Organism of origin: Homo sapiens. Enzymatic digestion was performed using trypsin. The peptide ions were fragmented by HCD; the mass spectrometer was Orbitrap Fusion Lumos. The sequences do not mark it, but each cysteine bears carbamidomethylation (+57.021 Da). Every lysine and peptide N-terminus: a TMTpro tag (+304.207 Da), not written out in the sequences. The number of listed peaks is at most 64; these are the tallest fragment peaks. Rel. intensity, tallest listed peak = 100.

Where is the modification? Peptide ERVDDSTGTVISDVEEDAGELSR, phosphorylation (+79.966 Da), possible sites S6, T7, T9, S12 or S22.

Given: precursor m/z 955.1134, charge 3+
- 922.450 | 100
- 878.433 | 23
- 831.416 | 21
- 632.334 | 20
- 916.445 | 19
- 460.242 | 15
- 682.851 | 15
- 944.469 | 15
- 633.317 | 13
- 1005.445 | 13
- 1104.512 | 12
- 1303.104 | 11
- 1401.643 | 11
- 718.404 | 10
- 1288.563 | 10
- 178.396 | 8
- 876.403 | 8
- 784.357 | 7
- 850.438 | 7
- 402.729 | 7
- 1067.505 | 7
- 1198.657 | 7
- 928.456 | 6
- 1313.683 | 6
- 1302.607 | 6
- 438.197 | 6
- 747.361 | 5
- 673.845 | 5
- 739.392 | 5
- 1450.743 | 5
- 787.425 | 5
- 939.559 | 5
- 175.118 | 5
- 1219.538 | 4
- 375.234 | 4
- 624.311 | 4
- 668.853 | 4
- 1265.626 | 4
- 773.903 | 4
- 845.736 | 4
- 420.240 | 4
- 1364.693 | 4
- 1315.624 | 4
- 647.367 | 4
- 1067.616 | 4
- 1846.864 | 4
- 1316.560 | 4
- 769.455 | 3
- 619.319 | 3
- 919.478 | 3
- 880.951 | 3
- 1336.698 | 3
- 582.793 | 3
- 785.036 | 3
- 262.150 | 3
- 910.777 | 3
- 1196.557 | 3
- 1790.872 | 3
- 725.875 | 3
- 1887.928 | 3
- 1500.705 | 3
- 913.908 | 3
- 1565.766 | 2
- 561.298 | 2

The site turns out to be S12: ERVDDSTGTVIS[Phospho]DVEEDAGELSR. Putting the modification on S12 matches b9++ at 633.317, b10++ at 682.851 and b11++ at 739.392; putting it on T9 does not. The evidence from b9++ at 633.317, b10++ at 682.851 and b11++ at 739.392 fits S12 and not T7. Localization to S12 is in line with b9++ at 633.317, b10++ at 682.851 and b11++ at 739.392; localization to S6 is not.

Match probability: 99%
Fragment matches: y1 at 175.12, y2 at 262.15, y3 at 375.23, b4++ at 402.73, b5++ at 460.24, y5 at 561.30, b8++ at 582.79, b9-H2O++ at 624.31, y6 at 632.33, b9++ at 633.32, b10-H2O++ at 673.85, b10++ at 682.85, b11++ at 739.39, y7 at 747.36, b12-H3PO4++ at 773.90, b4-NH3 at 787.43, b13-H3PO4++ at 831.42, y8 at 876.40, b14-H3PO4++ at 880.95, b5 at 919.48, precursor-H3PO4+++ at 922.45, y9 at 1005.45, b17-H3PO4++ at 1067.51, y10 at 1104.51, y11 at 1219.54, b9 at 1265.63, y12-H3PO4 at 1288.56, a10 at 1336.70, b10 at 1364.69, y13-H3PO4 at 1401.64, y14-H3PO4 at 1500.71, y18-H3PO4 at 1846.86